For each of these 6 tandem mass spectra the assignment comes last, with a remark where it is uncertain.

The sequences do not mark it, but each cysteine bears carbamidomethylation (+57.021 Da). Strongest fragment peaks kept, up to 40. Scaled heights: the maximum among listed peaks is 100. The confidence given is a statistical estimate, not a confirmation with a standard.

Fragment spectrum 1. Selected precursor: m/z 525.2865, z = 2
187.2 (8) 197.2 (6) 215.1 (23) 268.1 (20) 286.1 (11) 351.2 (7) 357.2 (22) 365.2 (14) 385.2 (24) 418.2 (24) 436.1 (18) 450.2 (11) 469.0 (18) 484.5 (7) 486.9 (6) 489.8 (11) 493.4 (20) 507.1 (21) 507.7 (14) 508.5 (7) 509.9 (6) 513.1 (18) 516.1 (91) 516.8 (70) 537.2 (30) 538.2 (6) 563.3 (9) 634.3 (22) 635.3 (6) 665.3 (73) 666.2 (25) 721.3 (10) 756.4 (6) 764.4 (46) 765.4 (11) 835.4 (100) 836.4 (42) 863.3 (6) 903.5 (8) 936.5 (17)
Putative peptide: ITAVQTAAM(ox)K (0.95)
Precursor mass error: -0.2 ppm
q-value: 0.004
Protein's organism: Ceratopteris richardii
Stretches of unproven order: none
Interpreted peaks: y3 = 365.2; y4 = 436.1; y5 = 537.2; y6 = 665.3; y7 = 764.4; y8 = 835.4; y9 = 936.5; y9++ = 469.0; b2 = 215.1; b3 = 286.1; b4 = 385.2; b8 = 756.4; b9 = 903.5; b2-H2O = 197.2; b3-H2O = 268.1; a2 = 187.2; a4 = 357.2; y4-H2O or y8++ = 418.2; precursor-H2O++ = 516.1; y5 13C = 538.2; y6 13C = 666.2; y7 13C = 765.4; y8 13C = 836.4

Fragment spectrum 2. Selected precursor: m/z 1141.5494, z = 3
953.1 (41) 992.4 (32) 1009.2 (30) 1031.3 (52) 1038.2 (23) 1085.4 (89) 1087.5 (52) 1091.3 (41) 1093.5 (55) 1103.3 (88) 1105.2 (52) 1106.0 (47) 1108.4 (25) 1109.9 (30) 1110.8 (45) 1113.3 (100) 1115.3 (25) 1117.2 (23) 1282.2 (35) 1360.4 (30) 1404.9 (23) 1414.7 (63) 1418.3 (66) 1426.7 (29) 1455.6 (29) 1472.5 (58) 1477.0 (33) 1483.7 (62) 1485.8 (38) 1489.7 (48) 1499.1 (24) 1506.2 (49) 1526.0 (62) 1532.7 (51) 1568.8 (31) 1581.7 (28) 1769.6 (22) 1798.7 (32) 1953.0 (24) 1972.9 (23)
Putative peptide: unassigned

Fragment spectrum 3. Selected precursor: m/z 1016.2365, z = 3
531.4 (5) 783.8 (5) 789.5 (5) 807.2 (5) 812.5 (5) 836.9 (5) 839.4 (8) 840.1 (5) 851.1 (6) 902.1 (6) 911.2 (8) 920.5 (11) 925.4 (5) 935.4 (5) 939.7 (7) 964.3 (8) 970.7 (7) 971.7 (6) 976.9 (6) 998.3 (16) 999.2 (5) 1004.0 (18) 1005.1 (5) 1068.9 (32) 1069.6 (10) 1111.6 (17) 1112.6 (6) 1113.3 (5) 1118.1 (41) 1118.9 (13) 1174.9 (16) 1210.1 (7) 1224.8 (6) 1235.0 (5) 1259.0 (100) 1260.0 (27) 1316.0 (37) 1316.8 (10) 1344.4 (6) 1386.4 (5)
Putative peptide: GVFINPALVEPFGLTLIEAAAHGIPTVATK (0.60); alternatively other (0.40)
Interpreted peaks: y20++ = 1004.0; y21++ = 1068.9; y22++ = 1118.1; y23++ = 1174.9; y24++ = 1210.1; y25++ = 1259.0; y26++ = 1316.0; b5 = 531.4; b8 = 812.5

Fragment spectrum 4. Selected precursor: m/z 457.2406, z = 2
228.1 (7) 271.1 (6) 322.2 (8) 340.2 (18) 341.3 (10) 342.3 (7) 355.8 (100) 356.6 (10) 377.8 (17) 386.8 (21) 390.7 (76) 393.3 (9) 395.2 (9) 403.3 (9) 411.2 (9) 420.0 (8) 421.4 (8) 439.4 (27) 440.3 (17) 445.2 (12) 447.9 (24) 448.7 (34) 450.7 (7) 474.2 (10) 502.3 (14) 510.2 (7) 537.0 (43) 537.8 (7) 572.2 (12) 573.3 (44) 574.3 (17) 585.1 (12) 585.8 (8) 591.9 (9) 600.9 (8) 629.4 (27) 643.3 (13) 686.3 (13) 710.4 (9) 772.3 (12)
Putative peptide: unknown

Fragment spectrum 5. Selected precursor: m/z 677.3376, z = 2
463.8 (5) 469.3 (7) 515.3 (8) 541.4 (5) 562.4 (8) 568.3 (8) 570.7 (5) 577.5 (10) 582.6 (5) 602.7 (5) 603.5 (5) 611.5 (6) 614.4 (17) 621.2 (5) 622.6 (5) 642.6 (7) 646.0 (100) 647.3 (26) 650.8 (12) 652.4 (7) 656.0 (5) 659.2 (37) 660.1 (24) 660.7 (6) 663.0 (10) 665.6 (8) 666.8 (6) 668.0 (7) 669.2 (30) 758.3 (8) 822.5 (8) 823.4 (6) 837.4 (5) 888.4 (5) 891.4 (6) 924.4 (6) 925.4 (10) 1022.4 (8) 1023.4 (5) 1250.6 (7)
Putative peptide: LSTQSNM(ox)QTISK (0.70); alternatively other (0.30)
Interpreted peaks: y7 = 837.4; y8 = 924.4; y10++ = 577.5; b6-NH3 = 614.4; b8-H2O = 888.4; precursor-NH3++ = 669.2

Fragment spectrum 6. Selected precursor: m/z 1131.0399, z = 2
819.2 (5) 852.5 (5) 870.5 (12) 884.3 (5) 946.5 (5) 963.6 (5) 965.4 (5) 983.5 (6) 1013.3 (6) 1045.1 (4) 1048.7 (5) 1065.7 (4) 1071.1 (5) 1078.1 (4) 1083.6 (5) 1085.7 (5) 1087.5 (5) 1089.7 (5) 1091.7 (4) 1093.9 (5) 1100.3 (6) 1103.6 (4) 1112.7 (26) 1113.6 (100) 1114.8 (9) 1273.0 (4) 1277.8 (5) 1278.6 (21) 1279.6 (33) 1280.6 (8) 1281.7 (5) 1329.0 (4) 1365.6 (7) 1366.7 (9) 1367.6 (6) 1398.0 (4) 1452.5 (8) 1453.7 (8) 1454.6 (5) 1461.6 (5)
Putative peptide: not identified

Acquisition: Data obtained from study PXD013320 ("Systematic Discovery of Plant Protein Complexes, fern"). The sample derives from Ceratopteris richardii. The proteins had been digested by trypsin. Spectra from Orbitrap Fusion. Fragment tolerance: 0.5 m/z.